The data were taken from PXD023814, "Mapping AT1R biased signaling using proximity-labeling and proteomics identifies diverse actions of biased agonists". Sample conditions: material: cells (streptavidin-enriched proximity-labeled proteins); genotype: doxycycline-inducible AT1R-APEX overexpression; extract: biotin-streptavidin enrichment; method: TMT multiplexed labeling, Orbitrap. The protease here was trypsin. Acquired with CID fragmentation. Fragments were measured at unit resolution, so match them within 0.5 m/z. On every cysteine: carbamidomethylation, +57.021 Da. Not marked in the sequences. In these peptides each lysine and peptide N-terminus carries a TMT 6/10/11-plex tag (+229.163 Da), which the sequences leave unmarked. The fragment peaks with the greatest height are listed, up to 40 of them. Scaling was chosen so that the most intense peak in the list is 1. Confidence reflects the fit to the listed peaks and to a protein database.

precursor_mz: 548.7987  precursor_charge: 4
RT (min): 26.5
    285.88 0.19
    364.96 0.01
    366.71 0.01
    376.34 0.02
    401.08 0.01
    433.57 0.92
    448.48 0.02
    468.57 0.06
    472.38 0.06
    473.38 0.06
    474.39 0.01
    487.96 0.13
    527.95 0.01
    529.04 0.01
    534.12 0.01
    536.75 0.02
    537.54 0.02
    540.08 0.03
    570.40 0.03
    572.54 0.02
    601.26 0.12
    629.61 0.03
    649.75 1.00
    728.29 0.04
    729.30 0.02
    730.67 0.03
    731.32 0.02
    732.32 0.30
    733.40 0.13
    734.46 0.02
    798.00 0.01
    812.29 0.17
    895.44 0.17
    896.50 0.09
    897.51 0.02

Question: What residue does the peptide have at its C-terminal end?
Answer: It is lysine (K).

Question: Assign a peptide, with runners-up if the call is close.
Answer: ELPYYPGAHPMHPPK (high, 99%)

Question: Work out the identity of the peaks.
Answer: 285.88: y3²⁺ | 376.34: y1 | 433.57: y10³⁺ | 472.38: b2 | 473.38: y2 | 474.39: y2 M+1 | 487.96: y11³⁺ | 570.40: y3 | 572.54: y8²⁺ | 601.26: y9²⁺ | 629.61: b9²⁺ | 649.75: y10²⁺ | 732.32: b4 | 733.40: b4 M+1 | 812.29: b12²⁺ or y12²⁺ | 895.44: b5 | 896.50: b5 M+1

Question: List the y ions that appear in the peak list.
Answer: y1, y2, y3, y8, y9, y10 and y11.

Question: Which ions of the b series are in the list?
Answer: b2, b4, b5 and b9.

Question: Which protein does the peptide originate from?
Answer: Partitioning defective 3 homolog B (PARD3B, Q8TEW8), residues 1109 to 1123.

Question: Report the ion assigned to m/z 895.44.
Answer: The signal at m/z 895.44 corresponds to b5, namely the first 5 residues (ELPYY), charge 1+.